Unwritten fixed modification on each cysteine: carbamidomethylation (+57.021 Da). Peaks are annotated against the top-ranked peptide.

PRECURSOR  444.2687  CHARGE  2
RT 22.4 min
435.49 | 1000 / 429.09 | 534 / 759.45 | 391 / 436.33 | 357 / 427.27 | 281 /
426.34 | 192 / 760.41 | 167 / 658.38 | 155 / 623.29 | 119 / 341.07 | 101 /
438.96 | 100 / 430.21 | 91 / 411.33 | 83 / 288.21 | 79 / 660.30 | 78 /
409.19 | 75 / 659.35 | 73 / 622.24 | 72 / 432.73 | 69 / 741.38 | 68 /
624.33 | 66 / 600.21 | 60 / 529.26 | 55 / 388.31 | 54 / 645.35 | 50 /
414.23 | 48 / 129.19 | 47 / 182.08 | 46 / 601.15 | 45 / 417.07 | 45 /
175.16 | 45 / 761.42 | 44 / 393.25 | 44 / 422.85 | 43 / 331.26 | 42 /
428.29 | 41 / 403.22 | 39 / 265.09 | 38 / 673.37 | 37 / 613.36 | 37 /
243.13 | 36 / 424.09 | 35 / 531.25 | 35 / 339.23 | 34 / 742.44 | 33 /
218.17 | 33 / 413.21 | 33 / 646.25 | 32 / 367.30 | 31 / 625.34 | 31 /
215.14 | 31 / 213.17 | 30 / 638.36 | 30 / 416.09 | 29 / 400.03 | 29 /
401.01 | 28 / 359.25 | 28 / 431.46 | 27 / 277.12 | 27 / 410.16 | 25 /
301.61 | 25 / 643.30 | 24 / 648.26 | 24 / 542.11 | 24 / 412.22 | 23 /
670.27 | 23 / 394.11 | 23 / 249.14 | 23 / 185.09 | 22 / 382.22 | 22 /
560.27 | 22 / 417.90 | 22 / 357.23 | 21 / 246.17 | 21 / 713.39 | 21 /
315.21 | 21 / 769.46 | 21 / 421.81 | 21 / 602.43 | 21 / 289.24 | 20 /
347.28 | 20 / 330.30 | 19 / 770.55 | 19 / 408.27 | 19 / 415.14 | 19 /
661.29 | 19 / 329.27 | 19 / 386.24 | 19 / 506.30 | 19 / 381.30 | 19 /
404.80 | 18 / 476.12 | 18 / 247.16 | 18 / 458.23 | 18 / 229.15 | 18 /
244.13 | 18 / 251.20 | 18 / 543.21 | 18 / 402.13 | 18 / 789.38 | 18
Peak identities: 175.16 (y1) | 288.21 (y2) | 430.21 (y4) | 658.38 (y6) | 759.45 (y7) | 458.23 (b4) | 600.21 (b6) | 713.39 (b7) | 413.21 (y4-NH3) | 741.38 (y7-H2O) | 213.17 (b2-NH3) | 341.07 (b3-H2O) | 435.49 (precursor-H2O^2) | 659.35 (y6 iso1) | 760.41 (y7 iso1)
Likeliest peptide: KTEVAALR
Confidence: 99%
Also possible: none
Modifications: none
Chemical formula: C38H70N12O12
Precursor mass error: -0.9 ppm
Explained intensity: 36%
From protein: Methylglyoxal reductase YeaE (yeaE, P76234)
Location: 32-39
Taxon: Escherichia coli

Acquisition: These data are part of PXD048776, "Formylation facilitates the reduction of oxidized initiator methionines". Sample origin: Escherichia coli. The study asks how formylation or acetylation of initiator methionines affects their oxidation and their enzymatic reduction by methionine sulfoxide reductases. These two runs appear to be in vitro assays of a formylated MobB N-terminal substrate reduced by MsrA or by MsrB. Experimental condition: method: C18 nanoLC, Orbitrap Fusion Lumos, positive mode, DDA CID. Peptides were generated by digestion with trypsin. The method of fragmentation was CID. Fragments were measured at unit resolution, so match them within 0.5 m/z.